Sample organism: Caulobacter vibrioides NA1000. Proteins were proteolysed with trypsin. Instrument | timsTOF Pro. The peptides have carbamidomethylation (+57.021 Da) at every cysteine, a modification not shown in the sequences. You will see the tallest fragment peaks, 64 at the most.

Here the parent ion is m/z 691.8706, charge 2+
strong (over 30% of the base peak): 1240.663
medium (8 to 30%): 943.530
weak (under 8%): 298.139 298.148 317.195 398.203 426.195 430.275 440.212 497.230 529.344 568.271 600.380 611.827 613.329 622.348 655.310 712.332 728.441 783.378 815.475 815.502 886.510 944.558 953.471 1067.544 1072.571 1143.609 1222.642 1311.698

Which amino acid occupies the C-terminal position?
Arginine [R].

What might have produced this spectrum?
{"AAPAEGASQAVLAAR": "high"}

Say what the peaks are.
[(1240.663, "y13"), (943.530, "y10"), (815.475, "y8"), (1311.698, "y14"), (728.441, "y7"), (298.139, "int(PAE)"), (430.275, "y4"), (1072.571, "y11"), (1143.609, "y12"), (600.380, "y6"), (886.510, "y9"), (1222.642, "y13-H2O"), (568.271, "b7"), (529.344, "y5"), (440.212, "b5"), (426.195, "int(PAEGA)"), (655.310, "b8"), (497.230, "b6"), (611.827, "y13-H2O++"), (953.471, "b11"), (317.195, "y3")]

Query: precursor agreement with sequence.
Theoretical m/z 691.8730; mass error -3.4 ppm.

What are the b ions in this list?
b5, b6, b7, b8 and b11.

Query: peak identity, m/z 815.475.
That's y8 at m/z 815.475, in other words the last 8 residues (SQAVLAAR), charge 1+.